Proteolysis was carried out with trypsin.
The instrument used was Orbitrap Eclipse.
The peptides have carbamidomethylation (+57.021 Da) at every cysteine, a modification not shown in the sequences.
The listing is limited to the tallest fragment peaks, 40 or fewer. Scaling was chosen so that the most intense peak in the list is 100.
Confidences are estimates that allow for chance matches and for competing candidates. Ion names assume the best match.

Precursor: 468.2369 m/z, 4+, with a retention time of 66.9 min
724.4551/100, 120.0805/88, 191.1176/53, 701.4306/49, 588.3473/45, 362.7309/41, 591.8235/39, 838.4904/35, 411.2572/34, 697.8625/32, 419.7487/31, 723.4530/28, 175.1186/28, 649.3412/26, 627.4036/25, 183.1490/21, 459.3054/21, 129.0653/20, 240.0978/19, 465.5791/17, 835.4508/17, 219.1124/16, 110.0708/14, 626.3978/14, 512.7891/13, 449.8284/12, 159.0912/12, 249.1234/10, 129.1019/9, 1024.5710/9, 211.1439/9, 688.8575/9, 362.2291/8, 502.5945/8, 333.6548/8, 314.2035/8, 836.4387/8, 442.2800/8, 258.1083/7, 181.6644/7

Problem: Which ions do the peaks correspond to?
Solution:
* 110.0708 = Imm-H
* 120.0805 = Imm-F
* 159.0912 = Imm-W
* 175.1186 = y1
* 191.1176 = a2
* 219.1124 = b2
* 240.0978 = EQ-H2O internal
* 258.1083 = EQ internal
* 419.7487 = y7++
* 442.2800 = y4-NH3
* 459.3054 = y4
* 465.5791 = y12+++
* 512.7891 = y8++
* 588.3473 = y5
* 591.8235 = y10++
* 649.3412 = y11++
* 688.8575 = y12-H2O++
* 697.8625 = y12++
* 701.4306 = y6
* 838.4904 = y7
* 1024.5710 = y8

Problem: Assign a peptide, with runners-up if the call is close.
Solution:
  AFEQPDGTWHIEGVKR [0.99]

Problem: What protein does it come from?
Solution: Broad-specificity linear acyl-CoA dehydrogenase FadE5 (fadE15, O53158), residues 180 to 195.

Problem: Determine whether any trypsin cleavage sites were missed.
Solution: 1 in total, after K15.